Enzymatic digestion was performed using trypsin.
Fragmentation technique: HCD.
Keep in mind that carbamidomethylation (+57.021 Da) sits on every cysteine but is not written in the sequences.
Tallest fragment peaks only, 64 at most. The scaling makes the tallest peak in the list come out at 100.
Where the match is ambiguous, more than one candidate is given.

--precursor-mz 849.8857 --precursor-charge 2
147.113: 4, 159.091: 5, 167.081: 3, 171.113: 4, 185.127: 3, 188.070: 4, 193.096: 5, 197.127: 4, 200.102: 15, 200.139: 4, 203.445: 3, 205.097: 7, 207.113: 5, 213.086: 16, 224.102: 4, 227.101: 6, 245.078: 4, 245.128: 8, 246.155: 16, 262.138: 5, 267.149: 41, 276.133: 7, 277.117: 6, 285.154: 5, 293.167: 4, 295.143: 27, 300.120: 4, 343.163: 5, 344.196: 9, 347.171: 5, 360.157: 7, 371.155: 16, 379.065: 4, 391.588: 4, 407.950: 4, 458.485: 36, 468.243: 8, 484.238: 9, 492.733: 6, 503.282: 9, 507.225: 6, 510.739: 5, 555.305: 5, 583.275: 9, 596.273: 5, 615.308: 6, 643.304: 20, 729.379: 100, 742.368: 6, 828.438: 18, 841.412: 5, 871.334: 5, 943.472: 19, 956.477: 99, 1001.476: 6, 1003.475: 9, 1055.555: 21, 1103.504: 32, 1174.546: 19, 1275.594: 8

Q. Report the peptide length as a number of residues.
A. A total of 14 residues.

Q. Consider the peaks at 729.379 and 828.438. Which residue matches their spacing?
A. Measured gap 99.059 versus residue mass 99.068: a match to valine (V).

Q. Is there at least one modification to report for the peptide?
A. The answer is yes: deamidation on Q3.

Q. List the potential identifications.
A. FFQ[+0.9840]TACDVPELQDK - 0.99

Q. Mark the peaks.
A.
147.113	y1
262.138	y2
503.282	y4
729.379	y6
828.438	y7
943.472	y8
1103.504	y9
1174.546	y10
1275.594	y11
295.143	b2
596.273	b5
871.334	b7
615.308	y5-NH3
507.225	b4-H2O
267.149	a2
197.127	int(VP)
227.101	int(PE)
277.117	int(FQ[+0.9840])
468.243	int(PELQ)
583.275	int(PELQD)